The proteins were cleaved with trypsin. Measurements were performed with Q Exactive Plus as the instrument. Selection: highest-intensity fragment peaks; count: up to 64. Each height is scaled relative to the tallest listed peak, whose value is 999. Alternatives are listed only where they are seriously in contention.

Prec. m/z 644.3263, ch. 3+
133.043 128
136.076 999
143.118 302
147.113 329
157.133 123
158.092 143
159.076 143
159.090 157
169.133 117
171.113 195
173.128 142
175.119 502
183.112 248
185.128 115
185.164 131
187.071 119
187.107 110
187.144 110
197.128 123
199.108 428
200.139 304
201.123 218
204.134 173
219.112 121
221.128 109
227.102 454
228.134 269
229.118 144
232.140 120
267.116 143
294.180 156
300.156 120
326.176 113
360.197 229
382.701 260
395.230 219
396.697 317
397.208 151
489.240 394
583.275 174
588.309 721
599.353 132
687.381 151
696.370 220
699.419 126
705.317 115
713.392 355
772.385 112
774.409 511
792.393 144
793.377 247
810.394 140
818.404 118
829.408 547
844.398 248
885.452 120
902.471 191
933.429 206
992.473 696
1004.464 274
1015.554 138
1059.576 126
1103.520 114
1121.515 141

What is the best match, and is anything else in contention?
KKNDLNPEYGETFTFK
Posterior probability: 99%

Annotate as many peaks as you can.
imm. Y at 136.076, y1 at 147.113, y2 at 294.180, y3 at 395.230, b7-NH3^2 at 397.208, b5 at 599.353, b6-NH3 at 696.370, b6 at 713.392, y6 at 772.385, b14-H2O^2 at 810.394, y7 at 829.408, y8 at 992.473, y9 at 1121.515